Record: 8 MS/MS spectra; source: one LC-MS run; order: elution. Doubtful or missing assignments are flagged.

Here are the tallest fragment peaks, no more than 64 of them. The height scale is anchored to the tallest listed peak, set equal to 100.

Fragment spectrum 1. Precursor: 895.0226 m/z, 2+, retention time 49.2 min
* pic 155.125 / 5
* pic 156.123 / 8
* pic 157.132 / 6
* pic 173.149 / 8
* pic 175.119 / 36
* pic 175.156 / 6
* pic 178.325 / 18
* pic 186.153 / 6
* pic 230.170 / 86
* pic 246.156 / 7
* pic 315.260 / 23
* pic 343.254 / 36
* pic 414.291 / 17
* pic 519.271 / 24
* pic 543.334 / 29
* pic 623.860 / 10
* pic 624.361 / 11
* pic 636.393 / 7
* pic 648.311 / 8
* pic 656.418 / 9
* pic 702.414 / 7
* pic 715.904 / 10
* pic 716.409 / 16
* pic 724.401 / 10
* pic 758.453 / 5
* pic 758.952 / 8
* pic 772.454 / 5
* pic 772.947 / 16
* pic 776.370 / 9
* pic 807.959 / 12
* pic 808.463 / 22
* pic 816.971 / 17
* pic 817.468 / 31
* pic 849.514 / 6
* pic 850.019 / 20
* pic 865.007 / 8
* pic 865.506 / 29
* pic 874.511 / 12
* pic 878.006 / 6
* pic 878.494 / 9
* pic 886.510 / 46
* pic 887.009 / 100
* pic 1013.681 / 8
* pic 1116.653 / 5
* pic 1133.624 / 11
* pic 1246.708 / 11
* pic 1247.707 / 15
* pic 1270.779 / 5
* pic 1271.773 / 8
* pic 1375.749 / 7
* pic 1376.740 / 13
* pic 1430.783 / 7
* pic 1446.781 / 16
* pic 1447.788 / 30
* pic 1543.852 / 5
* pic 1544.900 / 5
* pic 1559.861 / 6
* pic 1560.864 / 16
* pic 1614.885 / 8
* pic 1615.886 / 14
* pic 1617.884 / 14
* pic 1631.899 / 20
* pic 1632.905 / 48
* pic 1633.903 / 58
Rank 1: [TMT6plex]-LAELK[TMT6plex]QEC[Carbamidomethyl]LAR
Confidence: 99%
PTMs: a TMT 6/10/11-plex tag on the N-terminus, a TMT 6/10/11-plex tag on K5 and carbamidomethylation on C8
Elemental formula: C72[13C]8H139N19[15N]2O22S
Calculated monoisotopic mass: 1788.0333 Da
Intensity explained: 45%
From protein: SAP domain-containing ribonucleoprotein (SARNP, P82979)
Residues whose order the peaks leave open: none
Marked peaks: y1 175.119, tag ion 230.170, y2 246.156, a1 315.260, b1 343.254, b2 414.291, y4 519.271, b3 543.334, y8++ 623.860, y8++ isotope 624.361, y5 648.311, b4 656.418, b8++ 715.904, b8++ isotope 716.409, b9++ 772.454, y6 776.370, b10++ 807.959, b10++ isotope 808.463, precursor-NH3++ 886.510, b5 1013.681, y7 1133.624, y8 1246.708, y8 isotope 1247.707, b7 1270.779, y9 1375.749, b8 1430.783, y10 1446.781

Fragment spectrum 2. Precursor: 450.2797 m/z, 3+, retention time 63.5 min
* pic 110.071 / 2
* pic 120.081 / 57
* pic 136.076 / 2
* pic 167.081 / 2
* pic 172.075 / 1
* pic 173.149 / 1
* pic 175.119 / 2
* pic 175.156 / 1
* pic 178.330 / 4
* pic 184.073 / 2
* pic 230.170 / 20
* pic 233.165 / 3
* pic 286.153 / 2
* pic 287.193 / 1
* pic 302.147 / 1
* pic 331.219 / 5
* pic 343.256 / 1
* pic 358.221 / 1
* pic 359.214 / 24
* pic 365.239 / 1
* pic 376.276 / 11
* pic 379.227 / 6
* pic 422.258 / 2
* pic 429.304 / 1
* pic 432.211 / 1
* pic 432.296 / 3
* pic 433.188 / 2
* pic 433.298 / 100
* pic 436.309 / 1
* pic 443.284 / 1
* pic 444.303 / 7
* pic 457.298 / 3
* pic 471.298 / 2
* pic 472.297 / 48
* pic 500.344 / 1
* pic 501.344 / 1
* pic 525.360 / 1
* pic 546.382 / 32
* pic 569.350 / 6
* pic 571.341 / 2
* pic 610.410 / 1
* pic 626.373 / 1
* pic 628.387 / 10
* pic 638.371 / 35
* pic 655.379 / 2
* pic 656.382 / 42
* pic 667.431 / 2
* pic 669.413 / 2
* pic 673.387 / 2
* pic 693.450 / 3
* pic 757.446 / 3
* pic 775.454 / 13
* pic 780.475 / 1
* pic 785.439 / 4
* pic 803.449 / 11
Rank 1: [TMT6plex]-ELPSFLGK[TMT6plex]
Confidence: 99%
PTMs: a TMT 6/10/11-plex tag on the N-terminus and a TMT 6/10/11-plex tag on K8
Elemental formula: C58[13C]8H107N11[15N]2O16
Calculated monoisotopic mass: 1347.8168 Da
Intensity explained: 87%
From protein: Protein S100-A4 (S100A4, P26447)
Residues whose order the peaks leave open: none
Marked peaks: imm F 120.081, tag ion 230.170, a1 331.219, b1 359.214, y1 376.276, y2 433.298, a2 444.303, b2 472.297, y3 546.382, b3 569.350, a4 628.387, b4-H2O 638.371, b4 656.382, y4 693.450, a5 775.454, y5 780.475, b5-H2O 785.439, b5 803.449

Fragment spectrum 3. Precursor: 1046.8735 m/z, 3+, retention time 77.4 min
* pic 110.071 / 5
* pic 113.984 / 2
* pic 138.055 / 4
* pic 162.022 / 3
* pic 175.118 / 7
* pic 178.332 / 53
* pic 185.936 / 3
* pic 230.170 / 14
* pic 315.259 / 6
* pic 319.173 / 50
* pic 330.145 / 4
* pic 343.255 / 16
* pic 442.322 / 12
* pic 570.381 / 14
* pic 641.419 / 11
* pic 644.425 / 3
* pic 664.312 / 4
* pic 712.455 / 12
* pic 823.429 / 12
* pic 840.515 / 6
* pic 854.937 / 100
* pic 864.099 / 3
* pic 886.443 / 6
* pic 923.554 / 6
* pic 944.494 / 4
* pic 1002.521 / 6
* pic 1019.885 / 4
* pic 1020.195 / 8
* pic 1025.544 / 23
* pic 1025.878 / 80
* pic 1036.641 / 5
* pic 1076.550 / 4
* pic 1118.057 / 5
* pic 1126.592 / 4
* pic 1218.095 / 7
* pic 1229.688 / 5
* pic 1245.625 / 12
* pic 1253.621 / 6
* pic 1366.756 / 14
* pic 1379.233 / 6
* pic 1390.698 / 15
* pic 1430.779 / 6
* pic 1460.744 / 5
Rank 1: [TMT6plex]-LVQAAQM[Oxidation]LQSDPYSVPARDYLIDGSR
Confidence: 90%
PTMs: a TMT 6/10/11-plex tag on the N-terminus and oxidation on M7
Elemental formula: C134[13C]4H221N36[15N]O44S
Calculated monoisotopic mass: 3137.6018 Da
Intensity explained: 70%
From protein: Vinculin (VCL, P18206)
Residues whose order the peaks leave open: M7-D11, P12-D19, Y20-D23, G24-S25
Marked peaks: y1 175.118, tag ion 230.170, a1 315.259, y3 319.173, b1 343.255, b2 442.322, b3 570.381, b4 641.419, b5 712.455, y7 823.429, b6 840.515, y15++ 854.937, b7-CH4SO 923.554, precursor-CH4SO+++ 1025.544, precursor-CH4SO+++ isotope 1025.878, b8-CH4SO 1036.641, y11-NH3 1245.625, b11-CH4SO 1366.756

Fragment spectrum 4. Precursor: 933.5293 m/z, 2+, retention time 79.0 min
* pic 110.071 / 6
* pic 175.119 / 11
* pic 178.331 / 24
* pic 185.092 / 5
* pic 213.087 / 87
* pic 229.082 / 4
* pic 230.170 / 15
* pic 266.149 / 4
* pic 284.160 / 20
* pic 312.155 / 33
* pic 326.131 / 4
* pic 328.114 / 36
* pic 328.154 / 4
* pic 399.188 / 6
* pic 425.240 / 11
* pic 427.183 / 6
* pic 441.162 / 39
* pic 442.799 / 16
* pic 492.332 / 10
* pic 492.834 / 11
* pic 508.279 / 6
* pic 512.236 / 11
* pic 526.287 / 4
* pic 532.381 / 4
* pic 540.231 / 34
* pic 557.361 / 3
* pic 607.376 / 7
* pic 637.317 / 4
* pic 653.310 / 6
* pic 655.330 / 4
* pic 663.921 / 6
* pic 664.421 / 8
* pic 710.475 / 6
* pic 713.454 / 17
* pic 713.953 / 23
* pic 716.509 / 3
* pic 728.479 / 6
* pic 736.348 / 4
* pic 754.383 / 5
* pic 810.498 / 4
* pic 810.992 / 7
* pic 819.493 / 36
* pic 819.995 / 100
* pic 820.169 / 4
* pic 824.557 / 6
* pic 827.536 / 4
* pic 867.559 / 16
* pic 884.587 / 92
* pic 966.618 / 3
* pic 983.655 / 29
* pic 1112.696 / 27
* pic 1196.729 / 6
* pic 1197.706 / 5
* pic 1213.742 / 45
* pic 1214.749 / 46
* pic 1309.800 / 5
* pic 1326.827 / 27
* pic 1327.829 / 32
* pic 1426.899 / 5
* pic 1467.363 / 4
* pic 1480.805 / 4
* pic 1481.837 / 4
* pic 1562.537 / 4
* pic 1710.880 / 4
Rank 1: [Acetyl]-ADPDVLTEVPAALK[TMT6plex]R
Confidence: 99%
PTMs: acetylation on the N-terminus and a TMT 6/10/11-plex tag on K14
Elemental formula: C80[13C]4H141N20[15N]O26
Calculated monoisotopic mass: 1865.0461 Da
Intensity explained: 75%
From protein: General transcription factor IIE subunit 1 (GTF2E1, P29083)
Residues whose order the peaks leave open: A1-D2, P10-L13
Marked peaks: y1 175.119, DP-CO internal 185.092, DP internal 213.087, b2 229.082, tag ion 230.170, PDV internal 312.155, b3 326.131, DPD internal 328.114, PDVL internal 425.240, DPDV internal 427.183, b4 441.162, y7++ 492.332, y7++ isotope 492.834, a5 512.236, PDVLT internal 526.287, y2 532.381, b5 540.231, y9++ 607.376, b6 653.310, PDVLTE internal 655.330, y10++ 663.921, y10++ isotope 664.421, PAALK[TMT6plex] internal 710.475, y11++ 713.454, y11++ isotope 713.953, b7-H2O 736.348, y13++ 819.493, y6-NH3 867.559, y6 884.587, y7-NH3 966.618, y7 983.655, y8 1112.696, y9-NH3 1196.729, y9 1213.742, y9 isotope 1214.749, y10-NH3 1309.800, y10 1326.827, y10 isotope 1327.829

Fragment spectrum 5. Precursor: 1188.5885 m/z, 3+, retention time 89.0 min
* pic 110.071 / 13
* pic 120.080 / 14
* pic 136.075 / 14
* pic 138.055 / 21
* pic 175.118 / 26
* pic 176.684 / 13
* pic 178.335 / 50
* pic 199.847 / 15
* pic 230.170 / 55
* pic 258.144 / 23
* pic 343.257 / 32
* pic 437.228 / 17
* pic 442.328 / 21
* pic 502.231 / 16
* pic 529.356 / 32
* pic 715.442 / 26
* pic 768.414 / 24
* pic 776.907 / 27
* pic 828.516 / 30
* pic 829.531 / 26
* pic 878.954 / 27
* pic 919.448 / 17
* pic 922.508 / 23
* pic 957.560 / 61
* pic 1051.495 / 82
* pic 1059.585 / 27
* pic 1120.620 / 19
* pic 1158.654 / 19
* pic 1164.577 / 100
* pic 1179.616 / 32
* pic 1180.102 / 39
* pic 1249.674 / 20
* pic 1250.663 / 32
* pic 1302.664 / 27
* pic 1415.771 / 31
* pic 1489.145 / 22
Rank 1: [TMT6plex]-SGTIC[Carbamidomethyl]SSELPGAFEAAGFHLNEHLYNMIIR
Confidence: 90%
PTMs: a TMT 6/10/11-plex tag on the N-terminus and carbamidomethylation on C5
Elemental formula: C155[13C]4H244N41[15N]O47S2
Calculated monoisotopic mass: 3562.7540 Da
Intensity explained: 42%
From protein: Calpain small subunit 1 (CAPNS1, P04632)
Residues whose order the peaks leave open: S1-E8, P10-A16, G17-F18, H19-L20, N21-E22, L24-I29
Marked peaks: imm H 110.071, imm F 120.080, imm Y 136.075, y1 175.118, tag ion 230.170, PGAFE internal 502.231, y12++ 776.907, y14++ 878.954, y7 922.508, b8 1051.495, y8 1059.585, b9 1164.577, y10 1302.664

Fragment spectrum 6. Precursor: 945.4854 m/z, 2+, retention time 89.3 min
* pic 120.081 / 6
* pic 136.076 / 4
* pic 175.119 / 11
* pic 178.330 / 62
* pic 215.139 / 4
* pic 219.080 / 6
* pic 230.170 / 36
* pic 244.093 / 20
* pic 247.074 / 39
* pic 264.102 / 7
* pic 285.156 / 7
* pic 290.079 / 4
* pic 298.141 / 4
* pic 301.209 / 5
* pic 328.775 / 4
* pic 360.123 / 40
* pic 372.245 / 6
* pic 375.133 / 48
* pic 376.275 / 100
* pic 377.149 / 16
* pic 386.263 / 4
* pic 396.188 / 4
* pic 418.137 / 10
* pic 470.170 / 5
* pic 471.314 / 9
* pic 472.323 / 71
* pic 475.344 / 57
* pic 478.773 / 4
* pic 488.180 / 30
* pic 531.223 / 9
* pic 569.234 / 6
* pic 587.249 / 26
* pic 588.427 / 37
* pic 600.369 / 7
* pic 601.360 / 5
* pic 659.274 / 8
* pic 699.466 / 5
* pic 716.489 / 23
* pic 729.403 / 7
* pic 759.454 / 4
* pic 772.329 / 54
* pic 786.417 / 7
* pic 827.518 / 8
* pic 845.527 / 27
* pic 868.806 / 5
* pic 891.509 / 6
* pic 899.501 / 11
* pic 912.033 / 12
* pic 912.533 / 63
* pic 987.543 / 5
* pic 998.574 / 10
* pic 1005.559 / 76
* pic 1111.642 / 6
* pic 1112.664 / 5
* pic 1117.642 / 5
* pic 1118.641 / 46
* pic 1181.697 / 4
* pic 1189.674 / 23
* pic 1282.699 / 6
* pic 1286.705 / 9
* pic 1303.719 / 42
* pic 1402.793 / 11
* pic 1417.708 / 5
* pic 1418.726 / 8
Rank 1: [Acetyl]-AMDQVNALC[Carbamidomethyl]EQLVK[TMT6plex]
Confidence: 99%
PTMs: acetylation on the N-terminus, carbamidomethylation on C9 and a TMT 6/10/11-plex tag on K14
Elemental formula: C77[13C]4H137N20[15N]O26S2
Calculated monoisotopic mass: 1888.9590 Da
Intensity explained: 67%
From protein: Exportin-5 (XPO5, Q9HAV4)
Residues whose order the peaks leave open: A1-D3
Marked peaks: MD-CO internal 219.080, tag ion 230.170, DQ internal 244.093, MD internal 247.074, VNA internal 285.156, C[Carbamidomethyl]E internal 290.079, b3 360.123, MDQ internal 375.133, y1 376.275, C[Carbamidomethyl]EQ internal 418.137, b4-H2O 470.170, y2 475.344, b4 488.180, LC[Carbamidomethyl]EQ internal 531.223, b5-H2O 569.234, b5 587.249, y3 588.427, y4-NH3 699.466, y4 716.489, b7 772.329, y5-H2O 827.518, y5 845.527, y6-H2O 987.543, y6 1005.559, y7 1118.641, y8 1189.674, y9-NH3 1286.705, y9 1303.719, y10 1402.793

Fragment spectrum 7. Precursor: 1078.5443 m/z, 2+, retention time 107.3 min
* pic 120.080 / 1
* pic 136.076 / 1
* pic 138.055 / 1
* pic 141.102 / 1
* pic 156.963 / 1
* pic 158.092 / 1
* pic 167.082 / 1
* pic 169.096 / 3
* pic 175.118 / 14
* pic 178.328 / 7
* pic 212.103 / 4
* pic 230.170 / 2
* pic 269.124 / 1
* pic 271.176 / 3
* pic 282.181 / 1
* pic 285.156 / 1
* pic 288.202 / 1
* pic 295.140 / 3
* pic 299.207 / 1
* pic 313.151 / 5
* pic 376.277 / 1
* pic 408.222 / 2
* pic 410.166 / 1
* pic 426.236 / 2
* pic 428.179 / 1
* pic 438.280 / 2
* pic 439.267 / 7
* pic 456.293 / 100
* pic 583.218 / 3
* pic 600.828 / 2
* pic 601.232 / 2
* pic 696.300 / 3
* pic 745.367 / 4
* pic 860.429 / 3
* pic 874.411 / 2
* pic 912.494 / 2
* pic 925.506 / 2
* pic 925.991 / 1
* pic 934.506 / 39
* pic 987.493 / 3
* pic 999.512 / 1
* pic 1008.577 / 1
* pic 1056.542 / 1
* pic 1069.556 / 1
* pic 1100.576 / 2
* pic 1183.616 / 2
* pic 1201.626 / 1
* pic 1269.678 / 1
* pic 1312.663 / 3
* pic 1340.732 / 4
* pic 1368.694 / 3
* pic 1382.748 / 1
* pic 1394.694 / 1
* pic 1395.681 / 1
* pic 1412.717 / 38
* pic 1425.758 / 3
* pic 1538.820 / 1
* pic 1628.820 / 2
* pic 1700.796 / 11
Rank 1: [Acetyl]-MDPNTIIEALRGTMDPALR
Confidence: 90%
PTMs: acetylation on the N-terminus
Elemental formula: C91H154N26O30S2
Calculated monoisotopic mass: 2155.0766 Da
Intensity explained: 71%
From protein: Importin-7 (IPO7, O95373)
Residues whose order the peaks leave open: M1-D2, P3-T5, I6-E8, A9-R11, G12-D15, P16-A17
Marked peaks: PA-CO internal 141.102, y1-NH3 158.092, PA internal 169.096, y1 175.118, PN internal 212.103, y2-NH3 271.176, PAL internal 282.181, y2 288.202, PNT-H2O internal 295.140, PNT internal 313.151, PNTI internal 426.236, DPNT internal 428.179, y4-H2O 438.280, y4-NH3 439.267, y4 456.293, b5-H2O 583.218, y11++ 600.828, b5 601.232, b6-H2O 696.300, y8 860.429, y17-H2O++ 925.506, y17-NH3++ 925.991, y17++ 934.506, y9-NH3 999.512, y11-NH3 1183.616, y12-NH3 1312.663, y13-NH3 1425.758, b15 1700.796

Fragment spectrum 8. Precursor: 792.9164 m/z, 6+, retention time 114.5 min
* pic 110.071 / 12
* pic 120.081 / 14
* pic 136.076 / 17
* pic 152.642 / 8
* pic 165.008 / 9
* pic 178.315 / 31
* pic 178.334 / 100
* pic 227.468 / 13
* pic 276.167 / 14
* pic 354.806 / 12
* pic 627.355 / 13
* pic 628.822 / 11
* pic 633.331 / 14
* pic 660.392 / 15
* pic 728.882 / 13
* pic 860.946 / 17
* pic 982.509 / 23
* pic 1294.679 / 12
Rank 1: [TMT6plex]-AIFTGHSAVVEDVAWHLLHESLFGSVADDQK[TMT6plex]LMIWDTR
Confidence: 60%
Marked peaks: imm H 110.071, imm F 120.081, y2 276.167, b12++ 728.882, y12++ 860.946, y15++ 982.509

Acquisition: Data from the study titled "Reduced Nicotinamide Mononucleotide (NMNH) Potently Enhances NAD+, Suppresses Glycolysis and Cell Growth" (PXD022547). Origin (species): Homo sapiens. Recorded for this sample: material: cultured cells. Protein digestion was performed with trypsin. These are HCD spectra acquired on Orbitrap Fusion Lumos.